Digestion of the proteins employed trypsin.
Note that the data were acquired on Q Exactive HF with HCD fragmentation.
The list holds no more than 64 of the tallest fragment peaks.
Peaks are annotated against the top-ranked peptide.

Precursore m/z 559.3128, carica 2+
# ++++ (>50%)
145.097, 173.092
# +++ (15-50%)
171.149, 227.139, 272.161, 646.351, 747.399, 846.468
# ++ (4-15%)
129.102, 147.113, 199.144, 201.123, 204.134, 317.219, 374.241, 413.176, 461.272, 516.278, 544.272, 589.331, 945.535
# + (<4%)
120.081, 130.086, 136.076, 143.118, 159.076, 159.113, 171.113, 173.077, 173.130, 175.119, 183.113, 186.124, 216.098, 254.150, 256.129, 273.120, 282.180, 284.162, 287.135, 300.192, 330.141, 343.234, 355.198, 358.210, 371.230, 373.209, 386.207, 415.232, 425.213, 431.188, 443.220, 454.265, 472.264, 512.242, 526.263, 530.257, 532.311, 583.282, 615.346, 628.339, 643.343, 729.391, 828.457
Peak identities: y1 +K 147.113; y2 +G 204.134; y3 +I 317.219; y4 +G 374.241; y5 +S 461.272; y6 +A 532.311; y7 +G 589.331; y8 +G 646.351; y9 +T 747.399; y10 +V 846.468; y11 +V 945.535; b2 +TA 173.092; b3 +V 272.161; b4 +V 371.230; y1-H2O 129.102; y1-NH3 130.086; y2-H2O 186.124; y3-NH3 300.192; y8-H2O 628.339; y9-H2O 729.391; y10-H2O 828.457; b3-H2O 254.150; b5-H2O 454.265; a2 145.097; a4 343.234; int. AV-CO 143.118; int. TG 159.076; int. AV 171.113; int. VV-CO 171.149; int. VT-CO 173.130; int. VT-H2O 183.113; int. VV 199.144; int. VT 201.123; int. TGG 216.098; int. GGAS 273.120; int. TGGA 287.135
Interpretation: TAVVTGGASGIGK, probability 0.99
Modifications: none
Molecular formula: C47H84N14O17
Bond coverage: 11 of 12
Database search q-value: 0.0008
Precursor neutral mass: 1116.611 Da
Order not shown by the fragments: T1-A2